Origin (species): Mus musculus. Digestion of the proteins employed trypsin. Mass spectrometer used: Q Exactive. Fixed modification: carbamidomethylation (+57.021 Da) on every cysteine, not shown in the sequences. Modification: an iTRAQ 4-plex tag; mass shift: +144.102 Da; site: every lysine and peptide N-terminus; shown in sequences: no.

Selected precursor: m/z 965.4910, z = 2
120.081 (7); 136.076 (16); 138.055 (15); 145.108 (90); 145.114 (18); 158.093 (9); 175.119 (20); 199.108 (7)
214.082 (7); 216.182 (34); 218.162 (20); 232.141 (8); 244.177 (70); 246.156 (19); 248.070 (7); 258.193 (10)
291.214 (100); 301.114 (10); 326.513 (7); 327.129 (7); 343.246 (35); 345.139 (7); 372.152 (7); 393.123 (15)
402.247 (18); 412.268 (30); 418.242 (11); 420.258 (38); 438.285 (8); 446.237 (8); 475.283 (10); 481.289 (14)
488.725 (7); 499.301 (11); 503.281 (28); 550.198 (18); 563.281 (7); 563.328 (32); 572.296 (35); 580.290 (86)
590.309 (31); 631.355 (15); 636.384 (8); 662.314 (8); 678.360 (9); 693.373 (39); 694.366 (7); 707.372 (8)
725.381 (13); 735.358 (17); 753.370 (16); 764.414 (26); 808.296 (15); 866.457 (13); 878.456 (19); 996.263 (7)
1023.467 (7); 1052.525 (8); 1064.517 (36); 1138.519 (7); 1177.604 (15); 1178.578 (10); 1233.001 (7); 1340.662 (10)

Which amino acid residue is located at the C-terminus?
Lysine, written K.

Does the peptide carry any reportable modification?
No.

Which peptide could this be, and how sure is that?
VVCSYLGENALCEK
Confidence: 90%

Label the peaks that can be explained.
- y(1), 291.214
- y(2), 420.258
- y(3), 580.290
- y(4), 693.373
- y(5), 764.414
- y(6), 878.456
- y(8), 1064.517
- y(9), 1177.604
- y(10), 1340.662
- b(1), 244.177
- b(2), 343.246
- b(3), 503.281
- b(4), 590.309
- b(5), 753.370
- b(6), 866.457
- b(8), 1052.525
- y(2)-H2O, 402.247
- y(10)-NH3++, 662.314
- b(4)-H2O, 572.296
- b(5)-H2O, 735.358
- a(1), 216.182
- a(3), 475.283
- a(5), 725.381
- internal-CS, 248.070
- internal-GEN, 301.114
- internal-GENA, 372.152
- Imm-Y, 136.076
- cleaved tag, 145.108